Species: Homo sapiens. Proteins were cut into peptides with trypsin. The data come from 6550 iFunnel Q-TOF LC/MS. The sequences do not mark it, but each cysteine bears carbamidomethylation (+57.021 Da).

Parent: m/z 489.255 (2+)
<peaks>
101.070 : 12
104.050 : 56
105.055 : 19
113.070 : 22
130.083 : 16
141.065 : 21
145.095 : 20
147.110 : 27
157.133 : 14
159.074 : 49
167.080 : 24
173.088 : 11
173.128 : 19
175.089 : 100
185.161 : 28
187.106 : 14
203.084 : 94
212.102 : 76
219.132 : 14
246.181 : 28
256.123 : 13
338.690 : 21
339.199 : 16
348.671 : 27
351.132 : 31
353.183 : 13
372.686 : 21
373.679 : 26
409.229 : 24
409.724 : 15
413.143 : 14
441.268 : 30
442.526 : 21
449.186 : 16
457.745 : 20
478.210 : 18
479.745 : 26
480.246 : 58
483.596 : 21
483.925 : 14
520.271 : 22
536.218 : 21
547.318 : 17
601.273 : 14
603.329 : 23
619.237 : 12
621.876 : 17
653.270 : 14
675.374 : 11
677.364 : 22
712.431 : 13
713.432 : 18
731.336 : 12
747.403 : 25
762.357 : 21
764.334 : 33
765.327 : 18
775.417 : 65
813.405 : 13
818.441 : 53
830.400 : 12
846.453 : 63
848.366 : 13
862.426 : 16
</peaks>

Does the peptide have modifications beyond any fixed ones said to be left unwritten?
No.

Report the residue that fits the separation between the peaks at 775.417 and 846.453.
gap=71.036; residue=alanine (A); residue mass=71.037

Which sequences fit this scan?
MATADEIVK
Estimated probability: 90%

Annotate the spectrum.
[(147.11, "y1"), (246.18, "y2"), (603.33, "y5"), (775.42, "y7"), (846.45, "y8"), (203.08, "b2"), (619.24, "b6"), (175.09, "a2"), (480.25, "parent-18^2"), (104.05, "imm. M")]

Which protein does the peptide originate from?
Triokinase/FMN cyclase (TKFC, Q3LXA3), residues 231 to 239.